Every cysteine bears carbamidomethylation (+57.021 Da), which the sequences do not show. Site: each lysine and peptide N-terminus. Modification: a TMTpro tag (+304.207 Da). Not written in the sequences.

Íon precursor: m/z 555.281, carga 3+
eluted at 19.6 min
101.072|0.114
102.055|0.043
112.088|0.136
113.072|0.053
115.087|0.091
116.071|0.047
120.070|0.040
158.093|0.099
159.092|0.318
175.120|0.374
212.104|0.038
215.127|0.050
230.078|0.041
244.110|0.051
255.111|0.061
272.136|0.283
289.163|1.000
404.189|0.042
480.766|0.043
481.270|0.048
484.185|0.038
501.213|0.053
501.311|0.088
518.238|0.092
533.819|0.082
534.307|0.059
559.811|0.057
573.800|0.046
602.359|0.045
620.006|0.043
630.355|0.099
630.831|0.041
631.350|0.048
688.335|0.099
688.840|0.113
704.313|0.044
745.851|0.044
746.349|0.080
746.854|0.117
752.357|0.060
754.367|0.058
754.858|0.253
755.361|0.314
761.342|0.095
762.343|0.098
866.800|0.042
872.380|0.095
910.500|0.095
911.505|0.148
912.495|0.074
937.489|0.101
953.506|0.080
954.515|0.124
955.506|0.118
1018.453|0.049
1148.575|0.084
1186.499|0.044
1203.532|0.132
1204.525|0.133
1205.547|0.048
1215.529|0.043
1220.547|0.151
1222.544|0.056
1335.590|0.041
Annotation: {"y1": 175.120, "y2": 289.163, "y3": 404.189, "y4": 518.238, "y5": 704.313, "y6": 761.342, "y10": 1203.532, "b6^2+": 480.766, "b7^2+": 573.800, "b8^2+": 630.831, "b9^2+": 688.335, "y1-NH3": 158.093, "y2-NH3": 272.136, "y4-NH3": 501.213, "y7-NH3": 872.380, "y10-NH3": 1186.499, "b2-NH3": 501.311, "b3-NH3": 630.355, "ND internal": 230.078, "GW internal": 244.110, "imm. Q": 101.072, "imm. E": 102.055, "imm. R-NH3": 112.088, "imm. W": 159.092, "b6^2+ iso1": 481.270, "b9^2+ iso1": 688.840, "y10 iso1": 1204.525}
Peptide: RGEQQGWNDNR
Confidence in the match: firm
PTMs: only the fixed ones | Chemical formula: C62[13C]7H107N23[15N]2O23 | Monoisotopic mass: 1662.8147 Da | Intensity explained: 55% | Cleavages seen: 7 of 10 | Protein match: Intracellular hyaluronan-binding protein 4 (Habp4, Q9JKS5) | Protein's organism: Mus musculus | Stretches of unproven order: G2-Q5

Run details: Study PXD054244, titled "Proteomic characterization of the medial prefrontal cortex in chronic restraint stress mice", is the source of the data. The sample comes from Mus musculus. Recorded for this sample: material: medial prefrontal cortex. The digesting enzyme was trypsin. Measurements were performed with Orbitrap Fusion Lumos as the instrument.